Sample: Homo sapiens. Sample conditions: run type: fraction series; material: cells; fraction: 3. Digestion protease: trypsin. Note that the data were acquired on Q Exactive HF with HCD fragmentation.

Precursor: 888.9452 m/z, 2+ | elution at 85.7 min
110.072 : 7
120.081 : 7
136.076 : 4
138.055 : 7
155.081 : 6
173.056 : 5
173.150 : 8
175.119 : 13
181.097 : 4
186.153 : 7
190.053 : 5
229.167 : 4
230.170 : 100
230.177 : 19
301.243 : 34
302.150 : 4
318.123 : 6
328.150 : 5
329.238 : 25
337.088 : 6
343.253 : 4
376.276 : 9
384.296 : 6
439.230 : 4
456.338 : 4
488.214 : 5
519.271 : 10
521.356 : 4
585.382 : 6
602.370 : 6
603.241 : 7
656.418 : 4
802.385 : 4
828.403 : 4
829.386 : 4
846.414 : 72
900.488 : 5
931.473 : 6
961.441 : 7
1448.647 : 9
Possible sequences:
#1 [TMT6plex]-VPGFADDPTELAC[Carbamidomethyl]R - fairly high
Modified residues: a TMT 6/10/11-plex tag on the N-terminus and carbamidomethylation on C13; Formula: C74[13C]4H122N19[15N]O25S; Precursor error: +2.4 ppm; Cleavages seen: 5 of 13; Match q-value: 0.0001; Source protein: Prostaglandin F2 receptor negative regulator (PTGFRN, Q9P2B2); Neutral mass: 1775.876 Da
Fragment annotation:
immonium F	120.081
internal-PG	155.081
y1	175.119
intact tag	230.170
a1	301.243
internal-PGF	302.150
y2-NH3	318.123
internal-PTE	328.150
b1	329.238
internal-PGFAD	488.214
y4	519.271
internal-PGFADD	603.241
y7-H2O	828.403
y7-NH3	829.386
y7	846.414
b7	931.473
y8	961.441
y13	1448.647